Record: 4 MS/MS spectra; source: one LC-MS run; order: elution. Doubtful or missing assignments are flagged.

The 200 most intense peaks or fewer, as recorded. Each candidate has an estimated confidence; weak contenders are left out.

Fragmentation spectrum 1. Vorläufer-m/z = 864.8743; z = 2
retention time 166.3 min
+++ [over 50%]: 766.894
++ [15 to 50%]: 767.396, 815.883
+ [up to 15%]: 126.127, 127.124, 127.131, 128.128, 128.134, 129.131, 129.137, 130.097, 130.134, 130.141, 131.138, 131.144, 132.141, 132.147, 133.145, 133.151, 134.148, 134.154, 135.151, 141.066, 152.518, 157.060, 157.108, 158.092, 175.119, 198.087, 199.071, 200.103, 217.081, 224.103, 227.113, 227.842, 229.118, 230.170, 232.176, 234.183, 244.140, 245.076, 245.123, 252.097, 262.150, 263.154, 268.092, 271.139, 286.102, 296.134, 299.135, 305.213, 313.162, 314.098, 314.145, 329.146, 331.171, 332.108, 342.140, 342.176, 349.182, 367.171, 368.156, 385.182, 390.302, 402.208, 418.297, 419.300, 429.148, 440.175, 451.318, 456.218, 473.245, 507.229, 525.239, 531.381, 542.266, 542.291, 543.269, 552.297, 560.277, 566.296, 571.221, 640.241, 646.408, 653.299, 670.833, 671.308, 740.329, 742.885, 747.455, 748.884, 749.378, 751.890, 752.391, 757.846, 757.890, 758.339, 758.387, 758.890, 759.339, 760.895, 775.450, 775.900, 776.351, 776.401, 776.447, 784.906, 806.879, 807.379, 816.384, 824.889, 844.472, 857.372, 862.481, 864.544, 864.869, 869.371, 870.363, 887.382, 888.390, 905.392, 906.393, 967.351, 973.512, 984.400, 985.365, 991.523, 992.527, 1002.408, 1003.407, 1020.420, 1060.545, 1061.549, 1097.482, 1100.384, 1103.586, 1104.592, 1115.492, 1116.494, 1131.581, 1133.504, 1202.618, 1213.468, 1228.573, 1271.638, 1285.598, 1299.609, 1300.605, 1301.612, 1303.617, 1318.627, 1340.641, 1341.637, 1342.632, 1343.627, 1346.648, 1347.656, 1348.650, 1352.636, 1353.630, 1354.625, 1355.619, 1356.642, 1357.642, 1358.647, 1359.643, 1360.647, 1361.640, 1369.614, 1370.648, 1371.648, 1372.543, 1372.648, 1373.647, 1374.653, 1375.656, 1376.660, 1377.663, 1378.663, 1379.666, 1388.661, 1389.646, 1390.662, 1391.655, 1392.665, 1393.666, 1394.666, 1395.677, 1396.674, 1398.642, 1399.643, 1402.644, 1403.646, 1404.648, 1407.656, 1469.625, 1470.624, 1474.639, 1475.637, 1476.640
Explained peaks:
* 175.12 = y1 +R
* 262.15 = y2 +S
* 429.15 = y3 +S(ph)
* 571.22 = y5 +AA
* 418.30 = b1 +(tmtpro)-L
* 531.38 = b2 +L
* 646.41 = b3 +D
* 775.45 = b4 +E
* 862.48 = b5 +S
* 991.52 = b6 +E
* 1300.61 = b9 +S(ph)AA
* 157.11 = y1-H2O
* 158.09 = y1-NH3
* 244.14 = y2-H2O
* 245.12 = y2-NH3
* 331.17 = y3-H3PO4
* 402.21 = y4-H3PO4
* 473.25 = y5-H3PO4
* 640.24 = y6-H3PO4
* 985.37 = y9-H3PO4
* 1100.38 = y10-H3PO4
* 1213.47 = y11-H3PO4
* 844.47 = b5-H2O
* 973.51 = b6-H2O
* 1060.55 = b7-H3PO4
* 1131.58 = b8-H3PO4
* 1202.62 = b9-H3PO4
* 1369.61 = b10-H3PO4
* 390.30 = a1
* 747.46 = a4
* 815.88 = precursor-H3PO4 2+
* 864.87 = precursor 2+
* 314.10 = int(DES-H2O)
* 332.11 = int(DES)
* 305.21 = cleaved tag
* 126.13 = reporter
* 127.12 = reporter
* 127.13 = reporter
* 128.13 = reporter
* 128.13 = reporter
* 129.13 = reporter
* 129.14 = reporter
* 130.13 = reporter
* 130.14 = reporter
* 131.14 = reporter
* 131.14 = reporter
* 132.14 = reporter
* 132.15 = reporter
* 133.15 = reporter
* 133.15 = reporter
* 134.15 = reporter
* 134.15 = reporter
* 135.15 = reporter
* 263.15 = y2 iso1
* 419.30 = b1 iso1
* 816.38 = precursor-H3PO4 2+ iso1
* 992.53 = b6 iso1
* 1061.55 = b7-H3PO4 iso1
* 1301.61 = b9 iso1
Possible peptides: {"(tmtpro)-LLDESES(ph)AAS(ph)SR": 0.95}

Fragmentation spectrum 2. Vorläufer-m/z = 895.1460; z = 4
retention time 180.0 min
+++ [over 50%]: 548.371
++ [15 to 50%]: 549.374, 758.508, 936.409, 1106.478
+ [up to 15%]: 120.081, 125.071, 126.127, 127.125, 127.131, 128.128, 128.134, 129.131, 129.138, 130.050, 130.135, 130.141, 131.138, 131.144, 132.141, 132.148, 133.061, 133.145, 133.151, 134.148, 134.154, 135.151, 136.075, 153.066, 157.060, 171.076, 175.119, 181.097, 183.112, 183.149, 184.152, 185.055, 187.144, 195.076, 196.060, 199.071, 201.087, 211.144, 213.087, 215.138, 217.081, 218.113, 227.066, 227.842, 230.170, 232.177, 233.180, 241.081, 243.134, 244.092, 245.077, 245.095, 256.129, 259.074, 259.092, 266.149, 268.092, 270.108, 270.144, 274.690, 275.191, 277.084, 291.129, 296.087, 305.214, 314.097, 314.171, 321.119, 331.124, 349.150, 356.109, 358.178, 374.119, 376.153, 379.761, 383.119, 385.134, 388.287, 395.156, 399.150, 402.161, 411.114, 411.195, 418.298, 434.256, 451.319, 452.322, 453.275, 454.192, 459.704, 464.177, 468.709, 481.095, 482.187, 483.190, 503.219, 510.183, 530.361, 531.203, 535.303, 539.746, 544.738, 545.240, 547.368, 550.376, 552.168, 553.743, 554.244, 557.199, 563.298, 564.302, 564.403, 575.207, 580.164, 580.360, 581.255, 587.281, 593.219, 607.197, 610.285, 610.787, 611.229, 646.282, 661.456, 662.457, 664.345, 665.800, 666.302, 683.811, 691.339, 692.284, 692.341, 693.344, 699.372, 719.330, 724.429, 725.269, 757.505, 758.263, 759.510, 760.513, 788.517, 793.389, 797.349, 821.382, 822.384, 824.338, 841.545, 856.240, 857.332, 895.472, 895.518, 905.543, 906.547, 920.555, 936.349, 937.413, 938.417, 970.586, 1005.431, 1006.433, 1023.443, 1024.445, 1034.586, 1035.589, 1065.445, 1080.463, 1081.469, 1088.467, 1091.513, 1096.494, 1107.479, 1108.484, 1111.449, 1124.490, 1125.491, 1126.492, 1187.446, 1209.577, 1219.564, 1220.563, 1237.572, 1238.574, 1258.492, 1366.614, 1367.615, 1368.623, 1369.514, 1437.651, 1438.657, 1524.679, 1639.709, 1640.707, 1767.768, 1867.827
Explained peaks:
* 451.32 = y1 +K(tmtpro)
* 548.37 = y2 +P
* 274.69 = y2 2+
* 661.46 = y3 +L
* 758.51 = y4 +P
* 379.76 = y4 2+
* 905.54 = y5 +M(ox)
* 453.28 = y5 2+
* 1034.59 = y6 +E
* 1106.48 = y16 2+
* 434.26 = b1 +(tmtpro)-E
* 563.30 = b2 +E
* 692.34 = b3 +E
* 821.38 = b4 +E
* 936.41 = b5 +D
* 1023.44 = b6 +S
* 1124.49 = b7 +T
* 1237.57 = b8 +I
* 1366.61 = b9 +E
* 1437.65 = b10 +A
* 1524.68 = b11 +S
* 1639.71 = b12 +D
* 1767.77 = b13 +Q
* 530.36 = y2-H2O
* 841.55 = y5-CH4SO
* 970.59 = y6-CH4SO
* 1005.43 = b6-H2O
* 1219.56 = b8-H2O
* 535.30 = a2
* 664.35 = a3
* 793.39 = a4
* 1096.49 = a7
* 1209.58 = a8
* 183.15 = int(PL-CO)
* 187.14 = int(TI-CO)
* 201.09 = int(EA)
* 211.14 = int(PL)
* 215.14 = int(TI)
* 217.08 = int(ED-CO)
* 227.07 = int(ED-H2O)
* 241.08 = int(EE-H2O)
* 243.13 = int(IE)
* 244.09 = int(DQ)
* 245.08 = int(ED)
* 245.10 = int(M(ox)P)
* 259.07 = int(EM(ox)-H2O)
* 259.09 = int(EE)
* 277.08 = int(EM(ox))
* 314.17 = int(IEA)
* 331.12 = int(SDQ)
* 356.11 = int(EED-H2O)
* 358.18 = int(M(ox)PL)
* 374.12 = int(EED)
* 376.15 = int(VEM(ox))
* 402.16 = int(ASDQ)
* 305.21 = cleaved tag
* 126.13 = reporter
* 127.13 = reporter
* 127.13 = reporter
* 128.13 = reporter
* 128.13 = reporter
* 129.13 = reporter
* 129.14 = reporter
* 130.14 = reporter
* 130.14 = reporter
* 131.14 = reporter
* 131.14 = reporter
* 132.14 = reporter
* 132.15 = reporter
* 133.15 = reporter
* 133.15 = reporter
* 134.15 = reporter
* 134.15 = reporter
* 135.15 = reporter
* 184.15 = int(PL-CO) iso1
* 275.19 = y2 2+ iso1
* 452.32 = y1 iso1
* 549.37 = y2 iso1
* 550.38 = y2 iso2
* 564.30 = b2 iso1
* 662.46 = y3 iso1
* 693.34 = b3 iso1
* 759.51 = y4 iso1
* 760.51 = y4 iso2
* 822.38 = b4 iso1
* 906.55 = y5 iso1
* 937.41 = b5 iso1
* 938.42 = b5 iso2
* 1006.43 = b6-H2O iso1
* 1024.45 = b6 iso1
* 1035.59 = y6 iso1
* 1125.49 = b7 iso1
* 1126.49 = b7 iso2
* 1220.56 = b8-H2O iso1
* 1238.57 = b8 iso1
* 1367.62 = b9 iso1
* 1368.62 = b9 iso2
* 1438.66 = b10 iso1
* 1640.71 = b12 iso1
Possible peptides: {"(tmtpro)-EEEEDSTIEASDQVS(ph)DDT(ph)VEM(ox)PLPK(tmtpro)": 0.65, "(tmtpro)-EEEEDSTIEAS(ph)DQVS(ph)DDTVEM(ox)PLPK(tmtpro)": 0.20, "(tmtpro)-EEEEDSTIEAS(ph)DQVSDDT(ph)VEM(ox)PLPK(tmtpro)": 0.10}

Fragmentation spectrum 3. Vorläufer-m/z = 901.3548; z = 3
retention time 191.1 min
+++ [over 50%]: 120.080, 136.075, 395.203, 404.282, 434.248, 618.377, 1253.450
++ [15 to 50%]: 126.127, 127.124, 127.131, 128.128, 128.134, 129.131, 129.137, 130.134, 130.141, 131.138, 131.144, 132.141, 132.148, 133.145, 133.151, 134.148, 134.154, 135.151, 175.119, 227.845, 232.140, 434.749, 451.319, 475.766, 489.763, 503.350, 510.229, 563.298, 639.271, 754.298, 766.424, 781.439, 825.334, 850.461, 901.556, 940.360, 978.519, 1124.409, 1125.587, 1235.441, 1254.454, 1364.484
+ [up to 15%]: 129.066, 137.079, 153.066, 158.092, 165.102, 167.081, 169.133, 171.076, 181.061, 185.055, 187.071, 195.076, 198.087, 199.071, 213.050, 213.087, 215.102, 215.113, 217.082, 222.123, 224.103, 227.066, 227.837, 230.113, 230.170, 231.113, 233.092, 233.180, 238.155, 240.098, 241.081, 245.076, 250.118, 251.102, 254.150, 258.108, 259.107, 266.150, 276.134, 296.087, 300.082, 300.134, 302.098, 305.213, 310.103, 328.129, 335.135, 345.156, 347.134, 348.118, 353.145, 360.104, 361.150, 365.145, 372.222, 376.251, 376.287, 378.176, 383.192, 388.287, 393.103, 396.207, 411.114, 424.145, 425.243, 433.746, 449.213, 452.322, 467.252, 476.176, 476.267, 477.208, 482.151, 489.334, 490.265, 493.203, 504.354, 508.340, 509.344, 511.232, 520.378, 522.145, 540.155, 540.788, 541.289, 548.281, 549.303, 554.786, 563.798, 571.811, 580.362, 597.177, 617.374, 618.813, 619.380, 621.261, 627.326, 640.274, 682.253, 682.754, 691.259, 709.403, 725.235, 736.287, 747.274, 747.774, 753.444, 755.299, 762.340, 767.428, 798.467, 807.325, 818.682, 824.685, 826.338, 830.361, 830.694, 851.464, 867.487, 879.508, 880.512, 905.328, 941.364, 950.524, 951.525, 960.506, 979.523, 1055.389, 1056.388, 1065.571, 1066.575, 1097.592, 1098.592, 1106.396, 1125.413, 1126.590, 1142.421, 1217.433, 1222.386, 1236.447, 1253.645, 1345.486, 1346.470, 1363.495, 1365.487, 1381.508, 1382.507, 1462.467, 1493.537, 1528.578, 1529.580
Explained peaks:
* 175.12 = y1 +R
* 232.14 = y2 +G
* 395.20 = y3 +Y
* 510.23 = y4 +D
* 639.27 = y5 +E
* 754.30 = y6 +D
* 825.33 = y7 +A
* 940.36 = y8 +D
* 1055.39 = y9 +D
* 1222.39 = y10 +S(ph)
* 404.28 = b1 +(tmtpro)-V
* 503.35 = b2 +V
* 618.38 = b3 +D
* 781.44 = b4 +Y
* 158.09 = y1-NH3
* 215.11 = y2-NH3
* 378.18 = y3-NH3
* 493.20 = y4-NH3
* 621.26 = y5-H2O
* 736.29 = y6-H2O
* 807.33 = y7-H2O
* 1124.41 = y10-H3PO4
* 1253.45 = y11-H3PO4
* 1381.51 = y12-H3PO4
* 1462.47 = y12-NH3
* 691.26 = y12-H3PO4 2+
* 1528.58 = y13-H3PO4
* 850.46 = b5-H3PO4
* 978.52 = b6-H3PO4
* 1125.59 = b7-H3PO4
* 1253.65 = b8-H3PO4
* 376.29 = a1
* 753.44 = a4
* 187.07 = int(DA)
* 215.10 = int(VD)
* 217.08 = int(DE-CO)
* 227.07 = int(DE-H2O)
* 230.11 = int(QE-CO)
* 240.10 = int(QE-H2O)
* 245.08 = int(DE)
* 258.11 = int(QE)
* 276.13 = int(QF)
* 302.10 = int(DDA)
* 360.10 = int(DED)
* 120.08 = imm(F)
* 136.08 = imm(Y)
* 305.21 = cleaved tag
* 126.13 = reporter
* 127.12 = reporter
* 127.13 = reporter
* 128.13 = reporter
* 128.13 = reporter
* 129.13 = reporter
* 129.14 = reporter
* 130.13 = reporter
* 130.14 = reporter
* 131.14 = reporter
* 131.14 = reporter
* 132.14 = reporter
* 132.15 = reporter
* 133.15 = reporter
* 133.15 = reporter
* 134.15 = reporter
* 134.15 = reporter
* 135.15 = reporter
* 137.08 = imm(Y) iso1
* 396.21 = y3 iso1
* 504.35 = b2 iso1
* 511.23 = y4 iso1
* 619.38 = b3 iso1
* 640.27 = y5 iso1
* 755.30 = y6 iso1
* 826.34 = y7 iso1
* 851.46 = b5-H3PO4 iso1
* 941.36 = y8 iso1
* 979.52 = b6-H3PO4 iso1
* 1056.39 = y9 iso1
* 1125.41 = y10-H3PO4 iso1
* 1126.59 = b7-H3PO4 iso1
* 1254.45 = y11-H3PO4 iso1
* 1382.51 = y12-H3PO4 iso1
* 1529.58 = y13-H3PO4 iso1
Possible peptides: {"(tmtpro)-VVDYS(ph)QFQES(ph)DDADEDYGR": 0.99}

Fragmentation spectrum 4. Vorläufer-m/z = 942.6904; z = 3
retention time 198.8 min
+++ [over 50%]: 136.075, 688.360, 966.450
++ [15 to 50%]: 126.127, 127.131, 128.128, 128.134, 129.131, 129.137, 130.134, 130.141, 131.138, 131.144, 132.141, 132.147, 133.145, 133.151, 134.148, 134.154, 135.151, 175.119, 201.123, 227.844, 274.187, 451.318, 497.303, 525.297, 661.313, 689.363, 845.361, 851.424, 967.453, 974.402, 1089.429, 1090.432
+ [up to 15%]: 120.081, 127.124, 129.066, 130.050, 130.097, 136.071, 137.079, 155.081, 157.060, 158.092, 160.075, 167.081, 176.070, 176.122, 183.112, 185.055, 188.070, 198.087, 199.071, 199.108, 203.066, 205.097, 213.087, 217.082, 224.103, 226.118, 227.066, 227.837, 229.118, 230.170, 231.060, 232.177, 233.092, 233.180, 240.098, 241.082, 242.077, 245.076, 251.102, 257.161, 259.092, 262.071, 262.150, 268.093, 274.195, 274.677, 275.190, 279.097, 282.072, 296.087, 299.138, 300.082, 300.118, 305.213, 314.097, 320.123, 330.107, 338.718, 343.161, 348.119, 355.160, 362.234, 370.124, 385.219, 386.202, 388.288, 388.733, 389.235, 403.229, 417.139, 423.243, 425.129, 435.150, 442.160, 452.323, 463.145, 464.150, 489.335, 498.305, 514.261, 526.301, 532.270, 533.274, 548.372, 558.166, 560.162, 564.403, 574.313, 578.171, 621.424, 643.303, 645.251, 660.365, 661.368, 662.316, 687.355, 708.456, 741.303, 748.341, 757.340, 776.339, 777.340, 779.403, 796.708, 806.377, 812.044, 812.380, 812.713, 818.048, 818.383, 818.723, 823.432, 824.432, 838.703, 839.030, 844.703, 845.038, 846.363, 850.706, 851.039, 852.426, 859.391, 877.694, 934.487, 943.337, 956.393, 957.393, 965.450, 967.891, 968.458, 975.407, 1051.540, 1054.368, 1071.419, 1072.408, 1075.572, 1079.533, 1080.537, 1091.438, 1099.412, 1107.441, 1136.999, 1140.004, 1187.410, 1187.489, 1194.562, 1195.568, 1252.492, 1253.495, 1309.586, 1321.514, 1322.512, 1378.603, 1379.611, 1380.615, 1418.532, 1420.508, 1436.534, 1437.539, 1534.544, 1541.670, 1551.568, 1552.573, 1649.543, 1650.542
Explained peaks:
* 175.12 = y1 +R
* 274.19 = y2 +V
* 403.23 = y3 +E
* 532.27 = y4 +E
* 661.31 = y5 +E
* 776.34 = y6 +D
* 1187.41 = y9 +DES(ph)
* 362.23 = b1 +(tmtpro)-G
* 525.30 = b2 +Y
* 688.36 = b3 +Y
* 851.42 = b4 +Y
* 966.45 = b5 +D
* 1079.53 = b6 +L
* 1194.56 = b7 +D
* 1309.59 = b8 +D
* 158.09 = y1-NH3
* 257.16 = y2-NH3
* 385.22 = y3-H2O
* 386.20 = y3-NH3
* 514.26 = y4-H2O
* 643.30 = y5-H2O
* 845.36 = y7-H3PO4
* 974.40 = y8-H3PO4
* 1054.37 = y8-H2O
* 1089.43 = y9-H3PO4
* 1252.49 = y10-H3PO4
* 1649.54 = y13-H3PO4
* 1378.60 = b9-H3PO4
* 1541.67 = b10-H3PO4
* 497.30 = a2
* 660.37 = a3
* 823.43 = a4
* 1051.54 = a6
* 201.12 = int(DL-CO)
* 203.07 = int(DD-CO)
* 217.08 = int(DE-CO)
* 227.07 = int(DE-H2O)
* 229.12 = int(DL)
* 231.06 = int(DD)
* 241.08 = int(EE-H2O)
* 245.08 = int(DE)
* 251.10 = int(YD-CO)
* 259.09 = int(EE)
* 279.10 = int(YD)
* 442.16 = int(YYD)
* 136.08 = imm(Y)
* 305.21 = cleaved tag
* 126.13 = reporter
* 127.12 = reporter
* 127.13 = reporter
* 128.13 = reporter
* 128.13 = reporter
* 129.13 = reporter
* 129.14 = reporter
* 130.13 = reporter
* 130.14 = reporter
* 131.14 = reporter
* 131.14 = reporter
* 132.14 = reporter
* 132.15 = reporter
* 133.15 = reporter
* 133.15 = reporter
* 134.15 = reporter
* 134.15 = reporter
* 135.15 = reporter
* 137.08 = imm(Y) iso1
* 176.12 = y1 iso1
* 275.19 = y2 iso1
* 498.31 = a2 iso1
* 526.30 = b2 iso1
* 533.27 = y4 iso1
* 661.37 = a3 iso1
* 662.32 = y5 iso1
* 689.36 = b3 iso1
* 777.34 = y6 iso1
* 824.43 = a4 iso1
* 846.36 = y7-H3PO4 iso1
* 852.43 = b4 iso1
* 967.45 = b5 iso1
* 968.46 = b5 iso2
* 975.41 = y8-H3PO4 iso1
* 1080.54 = b6 iso1
* 1090.43 = y9-H3PO4 iso1
* 1091.44 = y9-H3PO4 iso2
* 1195.57 = b7 iso1
* 1253.50 = y10-H3PO4 iso1
* 1379.61 = b9-H3PO4 iso1
* 1380.62 = b9-H3PO4 iso2
* 1650.54 = y13-H3PO4 iso1
Possible peptides: {"(tmtpro)-GYYYDLDDS(ph)YDES(ph)DEEEVR": 0.98}

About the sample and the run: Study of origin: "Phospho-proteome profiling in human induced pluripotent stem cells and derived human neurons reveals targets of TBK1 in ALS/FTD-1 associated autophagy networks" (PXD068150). Organism of origin: Homo sapiens. Conditions of this sample: method: TMTpro 18-plex, Orbitrap HCD MS2. Proteins were subjected to digestion with trypsin. Fragmentation type: HCD.